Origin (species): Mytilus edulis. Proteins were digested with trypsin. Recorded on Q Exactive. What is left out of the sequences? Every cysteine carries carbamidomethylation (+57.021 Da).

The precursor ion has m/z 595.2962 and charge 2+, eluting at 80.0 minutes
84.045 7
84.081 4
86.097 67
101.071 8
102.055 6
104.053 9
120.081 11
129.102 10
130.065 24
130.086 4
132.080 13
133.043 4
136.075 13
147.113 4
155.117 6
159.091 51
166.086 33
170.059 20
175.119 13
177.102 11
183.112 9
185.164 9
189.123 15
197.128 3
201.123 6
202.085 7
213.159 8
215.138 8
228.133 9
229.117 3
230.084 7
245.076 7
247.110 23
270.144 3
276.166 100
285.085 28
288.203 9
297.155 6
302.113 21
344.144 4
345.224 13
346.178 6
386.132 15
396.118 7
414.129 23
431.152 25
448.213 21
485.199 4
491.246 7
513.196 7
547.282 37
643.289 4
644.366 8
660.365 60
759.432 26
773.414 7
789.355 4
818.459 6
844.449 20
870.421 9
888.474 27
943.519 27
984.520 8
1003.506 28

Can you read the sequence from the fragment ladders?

The 2+ precursor at m/z 595.2962 corresponds to a neutral mass of 1188.578 Da.

y-ion ladder, read starting at the C-terminus, from H2O plus a proton (19.018):
y1 175.119: +156.101 = R
y2 276.166: +101.047 = T
y4 448.213: +172.047 = a gap that could be D + G
y5 547.282: +99.069 = V
y6 660.365: +113.083 = L/I
y7 759.432: +99.067 = V
y8 888.474: +129.042 = E
y9 1003.506: +115.032 = D
Remaining mass between the last y ion and MH+: 186.08 = W

Take a proton (1.007) as the start and read the b series from the N-terminus:
b2 302.113: +301.106 = a gap that could be D + W
b3 431.152: +129.039 = E

These singly charged ions give only part of the sequence: WDEVLV[172.047]TR. Read L as L or I.

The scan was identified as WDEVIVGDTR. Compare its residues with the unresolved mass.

172.047 Da is GD, whose residues add up to 172.048.
Its calculated mass is 1188.578 Da, and the precursor gives 1188.578.

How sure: almost certain, 99%
Interpreted peaks: imm(E-H2O) (84.045) | imm(L/I) (86.097) | imm(E) (102.055) | imm(W) (159.091) | y1 (175.119) | internal VI-CO (185.164) | internal EV-CO (201.123) | internal VI (213.159) | internal EV (229.117) | internal DE (245.076) | y2 (276.166) | b2 (302.113) | internal DEV (344.144) | b3 (431.152) | y4 (448.213) | y5 (547.282) | y6 (660.365) | y7 (759.432) | y8 (888.474) | y9 (1003.506)